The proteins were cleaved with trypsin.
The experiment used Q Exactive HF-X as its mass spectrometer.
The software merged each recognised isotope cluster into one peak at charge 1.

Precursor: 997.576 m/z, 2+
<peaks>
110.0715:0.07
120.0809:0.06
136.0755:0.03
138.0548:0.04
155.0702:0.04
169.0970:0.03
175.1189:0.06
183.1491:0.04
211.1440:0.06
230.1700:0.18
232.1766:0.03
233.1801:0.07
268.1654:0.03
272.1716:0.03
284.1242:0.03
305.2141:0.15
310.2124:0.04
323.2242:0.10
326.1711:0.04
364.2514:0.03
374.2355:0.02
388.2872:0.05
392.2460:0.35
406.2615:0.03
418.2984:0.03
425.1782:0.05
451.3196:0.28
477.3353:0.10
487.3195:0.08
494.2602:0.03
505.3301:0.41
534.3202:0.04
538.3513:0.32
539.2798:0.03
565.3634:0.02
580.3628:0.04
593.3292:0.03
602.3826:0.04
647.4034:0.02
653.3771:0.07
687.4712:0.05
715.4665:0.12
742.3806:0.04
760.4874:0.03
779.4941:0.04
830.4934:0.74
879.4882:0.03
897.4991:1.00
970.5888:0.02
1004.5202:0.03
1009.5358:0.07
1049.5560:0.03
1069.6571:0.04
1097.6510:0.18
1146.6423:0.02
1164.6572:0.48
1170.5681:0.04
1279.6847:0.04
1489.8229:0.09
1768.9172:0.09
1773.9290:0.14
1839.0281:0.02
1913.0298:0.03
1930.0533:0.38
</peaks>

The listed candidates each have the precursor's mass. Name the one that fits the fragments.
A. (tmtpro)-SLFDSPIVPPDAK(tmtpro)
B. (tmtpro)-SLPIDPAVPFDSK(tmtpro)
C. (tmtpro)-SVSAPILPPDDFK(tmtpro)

B
Counting the matched b and y ions gives 4 for A, 13 for B and 3 for C.

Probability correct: 99%
Peak identities:
ion	m/z
imm(F)	120.0809
int PA	169.0970
int LP-CO	183.1491
int LP	211.1440
int PAV	268.1654
int DPA	284.1242
intact tag	305.2141
int PID	326.1711
a1	364.2514
b1	392.2460
y1	451.3196
a2	477.3353
b2-H2O	487.3195
int PIDPA	494.2602
b2	505.3301
y2	538.3513
int PIDPAV	593.3292
b3	602.3826
y3	653.3771
a4	687.4712
b4	715.4665
b5	830.4934
y5-H2O	879.4882
y5	897.4991
a8	1069.6571
b8	1097.6510
y8-H2O	1146.6423
y8	1164.6572
y9	1279.6847
y11	1489.8229